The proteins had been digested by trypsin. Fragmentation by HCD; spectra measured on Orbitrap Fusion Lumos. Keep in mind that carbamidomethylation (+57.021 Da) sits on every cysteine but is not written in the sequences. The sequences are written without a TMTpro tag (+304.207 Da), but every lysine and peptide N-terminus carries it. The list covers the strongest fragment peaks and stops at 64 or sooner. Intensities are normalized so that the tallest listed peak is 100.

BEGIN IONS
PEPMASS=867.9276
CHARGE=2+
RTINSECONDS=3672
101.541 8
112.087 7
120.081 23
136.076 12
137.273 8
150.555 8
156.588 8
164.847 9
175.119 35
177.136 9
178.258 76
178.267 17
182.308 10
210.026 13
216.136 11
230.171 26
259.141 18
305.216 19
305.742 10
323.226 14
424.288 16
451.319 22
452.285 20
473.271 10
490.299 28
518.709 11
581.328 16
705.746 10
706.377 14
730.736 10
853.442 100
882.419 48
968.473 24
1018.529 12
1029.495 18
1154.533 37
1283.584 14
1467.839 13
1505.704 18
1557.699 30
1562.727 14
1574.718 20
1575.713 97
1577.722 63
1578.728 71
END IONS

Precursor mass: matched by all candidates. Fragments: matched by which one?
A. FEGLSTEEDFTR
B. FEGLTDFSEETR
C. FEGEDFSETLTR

C
The counts of b and y ions that match are 5 for A, 5 for B and 11 for C.

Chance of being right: 99%
Assignments: 112.09 immonium R-NH3, 120.08 immonium F, 175.12 y1, 259.14 y2-NH3, 305.22 tag ion, 424.29 a1, 452.29 b1, 473.27 y4-NH3, 490.30 y4, 581.33 b2, 706.38 y6, 853.44 y7, 882.42 b5, 968.47 y8, 1029.50 b6, 1154.53 y10, 1283.58 y11